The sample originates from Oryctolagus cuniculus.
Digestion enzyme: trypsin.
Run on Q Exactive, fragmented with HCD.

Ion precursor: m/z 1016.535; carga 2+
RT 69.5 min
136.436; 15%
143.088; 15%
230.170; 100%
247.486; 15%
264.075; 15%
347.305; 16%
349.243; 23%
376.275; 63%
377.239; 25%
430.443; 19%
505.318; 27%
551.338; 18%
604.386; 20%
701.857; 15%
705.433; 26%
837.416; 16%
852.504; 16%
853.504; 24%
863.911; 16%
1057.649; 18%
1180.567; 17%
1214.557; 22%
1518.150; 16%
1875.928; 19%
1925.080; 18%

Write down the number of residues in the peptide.
Peptide length = 13 residues.

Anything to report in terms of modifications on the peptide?
Yes, it carries a TMT 6/10/11-plex tag on the N-terminus and a TMT 6/10/11-plex tag on K13.

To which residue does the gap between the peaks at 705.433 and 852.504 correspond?
Observed difference: 147.071. Matching residue: phenylalanine (F). Residue mass: 147.068.

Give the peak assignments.
ion	m/z
intact tag	230.17
a1	349.24
y1	376.28
b1	377.24
y2	505.32
a3	551.34
y3	604.39
y4	705.43
b5	837.42
y5	852.50
b8	1180.57

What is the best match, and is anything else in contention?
{"(tmt)-FTTEEEVDFTVEK(tmt)": "99%"}